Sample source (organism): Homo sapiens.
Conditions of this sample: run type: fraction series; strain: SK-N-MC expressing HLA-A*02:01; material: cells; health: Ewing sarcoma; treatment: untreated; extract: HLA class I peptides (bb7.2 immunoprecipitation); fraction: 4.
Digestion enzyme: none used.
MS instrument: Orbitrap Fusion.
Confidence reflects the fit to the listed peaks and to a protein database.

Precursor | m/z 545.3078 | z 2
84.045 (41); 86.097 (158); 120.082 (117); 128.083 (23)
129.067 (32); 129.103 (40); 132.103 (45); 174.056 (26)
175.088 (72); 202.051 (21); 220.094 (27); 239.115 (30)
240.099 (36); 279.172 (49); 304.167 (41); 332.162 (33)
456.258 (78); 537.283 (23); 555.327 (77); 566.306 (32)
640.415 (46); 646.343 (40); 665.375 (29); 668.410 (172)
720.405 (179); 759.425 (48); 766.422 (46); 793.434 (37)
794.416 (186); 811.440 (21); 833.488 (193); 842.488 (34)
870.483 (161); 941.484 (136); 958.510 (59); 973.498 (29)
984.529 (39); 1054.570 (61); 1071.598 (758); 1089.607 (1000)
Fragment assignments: 84.045 is imm(E-H2O), 86.097 is imm(L/I), 120.082 is imm(F), 132.103 is y(1), 239.115 is b(2)-H2O, 240.099 is b(2)-NH3, 279.172 is y(2), 566.306 is b(5)-NH3, 665.375 is b(6)-NH3, 720.405 is y(6), 793.434 is b(7)-H2O, 794.416 is b(7)-NH3, 811.440 is b(7), 833.488 is y(7), 941.484 is b(8)-NH3, 958.510 is b(8), 1089.607 is precursor
Possible peptides: {"QQIGRVEFL": "secure, 99%"}
Share of listed intensity explained: 55%
Bonds covered: 4 of 8
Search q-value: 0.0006
Protein match: Triacylglycerol hydrolase DDHD2 (DDHD2, O94830)
Location: 260-268
Taxon: Homo sapiens
Measured neutral mass: 1088.601 Da
Order not shown by the fragments: G4-E7